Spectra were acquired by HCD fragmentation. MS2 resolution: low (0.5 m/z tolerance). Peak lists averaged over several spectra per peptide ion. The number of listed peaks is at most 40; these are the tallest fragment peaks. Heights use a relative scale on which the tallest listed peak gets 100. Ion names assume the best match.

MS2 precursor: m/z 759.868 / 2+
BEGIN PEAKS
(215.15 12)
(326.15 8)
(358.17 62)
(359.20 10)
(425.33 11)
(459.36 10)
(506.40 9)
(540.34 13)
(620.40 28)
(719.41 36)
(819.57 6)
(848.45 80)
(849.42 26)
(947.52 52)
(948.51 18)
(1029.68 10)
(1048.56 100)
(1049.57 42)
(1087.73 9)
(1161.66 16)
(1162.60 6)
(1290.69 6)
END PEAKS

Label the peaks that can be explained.
358.17 b3
359.20 b3 M+1
620.40 y5
719.41 y6
848.45 y7
849.42 y7 M+1
947.52 y8
948.51 y8 M+1
1048.56 y9
1049.57 y9 M+1
1161.66 y10
1162.60 y10 M+1
1290.69 y11

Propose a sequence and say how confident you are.
LDEITVEVDSDQR (0.99)

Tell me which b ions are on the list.
b3.

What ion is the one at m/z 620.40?
It is y5 at m/z 620.40: the last 5 residues (DSDQR), charge 1+.